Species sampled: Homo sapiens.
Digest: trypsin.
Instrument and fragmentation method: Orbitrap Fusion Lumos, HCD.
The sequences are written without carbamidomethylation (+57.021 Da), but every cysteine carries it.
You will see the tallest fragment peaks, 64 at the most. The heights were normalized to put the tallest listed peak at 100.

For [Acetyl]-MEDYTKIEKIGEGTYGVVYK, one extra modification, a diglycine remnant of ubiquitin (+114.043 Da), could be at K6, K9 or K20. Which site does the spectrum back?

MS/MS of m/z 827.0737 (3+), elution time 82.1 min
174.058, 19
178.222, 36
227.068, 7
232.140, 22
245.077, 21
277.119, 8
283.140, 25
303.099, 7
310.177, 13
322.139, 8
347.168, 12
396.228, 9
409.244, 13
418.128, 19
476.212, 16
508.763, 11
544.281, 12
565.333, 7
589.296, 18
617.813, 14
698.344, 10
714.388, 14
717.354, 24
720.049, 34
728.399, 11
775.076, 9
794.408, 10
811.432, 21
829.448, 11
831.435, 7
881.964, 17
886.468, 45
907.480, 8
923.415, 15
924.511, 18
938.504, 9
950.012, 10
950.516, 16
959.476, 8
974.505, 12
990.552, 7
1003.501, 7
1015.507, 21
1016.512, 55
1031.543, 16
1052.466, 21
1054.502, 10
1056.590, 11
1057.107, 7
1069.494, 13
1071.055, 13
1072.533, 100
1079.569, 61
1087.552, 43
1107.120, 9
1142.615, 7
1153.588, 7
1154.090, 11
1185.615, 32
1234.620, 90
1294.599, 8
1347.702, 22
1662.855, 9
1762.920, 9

Evidence: y12^2+ at 714.388, b7 at 923.415 and b8 at 1052.466. Fits K9. Does not fit K6. A modification at K9 accounts for y8 at 886.468, y10 at 1072.533 and y11 at 1185.615, whereas one at K20 does not. With the modification at K9, the peptide reads [Acetyl]-MEDYTKIEK[GG]IGEGTYGVVYK.

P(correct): 99%
Identified fragments: 1072.533 is y10, 886.468 is y8, 1185.615 is y11, 811.432 is y7-H2O, 1052.466 is b8, 1015.507 is y9, 174.058 is b1, 418.128 is b3, 1031.543 is y17^2+, 950.516 is y16^2+ 13C, 923.415 is b7, 714.388 is y12^2+, 310.177 is y2, 409.244 is y3, 1154.090 is y19^2+ 13C, 728.399 is y6, 829.448 is y7, 950.012 is y16^2+, 1294.599 is b9, 322.139 is internal GTY, 303.099 is b2, 565.333 is y5, 1153.588 is y19^2+